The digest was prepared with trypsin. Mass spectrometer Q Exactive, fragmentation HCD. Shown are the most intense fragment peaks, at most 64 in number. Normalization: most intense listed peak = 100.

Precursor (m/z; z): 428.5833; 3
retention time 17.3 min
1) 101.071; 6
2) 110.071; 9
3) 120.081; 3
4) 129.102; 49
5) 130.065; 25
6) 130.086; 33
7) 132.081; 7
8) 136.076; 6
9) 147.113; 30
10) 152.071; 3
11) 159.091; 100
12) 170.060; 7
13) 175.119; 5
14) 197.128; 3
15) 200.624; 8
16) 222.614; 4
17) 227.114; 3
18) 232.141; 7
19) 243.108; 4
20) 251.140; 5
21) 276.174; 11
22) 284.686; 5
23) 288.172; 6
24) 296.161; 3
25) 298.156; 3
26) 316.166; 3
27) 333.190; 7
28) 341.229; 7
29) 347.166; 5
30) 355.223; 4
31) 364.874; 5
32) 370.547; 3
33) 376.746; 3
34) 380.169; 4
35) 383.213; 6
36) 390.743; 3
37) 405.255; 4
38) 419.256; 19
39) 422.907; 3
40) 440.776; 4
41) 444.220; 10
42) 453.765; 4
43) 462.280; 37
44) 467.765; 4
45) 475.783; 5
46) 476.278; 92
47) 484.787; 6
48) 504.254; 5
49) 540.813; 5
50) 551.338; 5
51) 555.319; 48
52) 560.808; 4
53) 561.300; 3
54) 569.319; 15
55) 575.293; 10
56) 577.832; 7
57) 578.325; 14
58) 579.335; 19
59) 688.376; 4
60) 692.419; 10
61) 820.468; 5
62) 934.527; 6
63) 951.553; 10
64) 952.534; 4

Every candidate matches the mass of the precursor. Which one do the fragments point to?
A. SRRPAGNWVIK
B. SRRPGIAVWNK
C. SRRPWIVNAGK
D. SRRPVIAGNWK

Choose D, SRRPVIAGNWK.

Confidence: firm
Marked peaks: 129.102: y1-H2O; 130.086: y1-NH3; 147.113: y1; 159.091: immonium W; 197.128: int. PV; 200.624: b3++; 227.114: b2-NH3; 243.108: int. AGN; 316.166: y2-NH3; 333.190: y2; 355.223: b6++; 383.213: b3-NH3; 390.743: b7++; 419.256: b8++; 422.907: precursor-NH3+++; 467.765: b9-NH3++; 476.278: b9++; 504.254: y4; 560.808: b10-NH3++; 569.319: b10++; 575.293: y5; 579.335: b5-NH3; 688.376: y6; 692.419: b6-NH3; 820.468: b8-NH3; 934.527: b9-NH3; 951.553: b9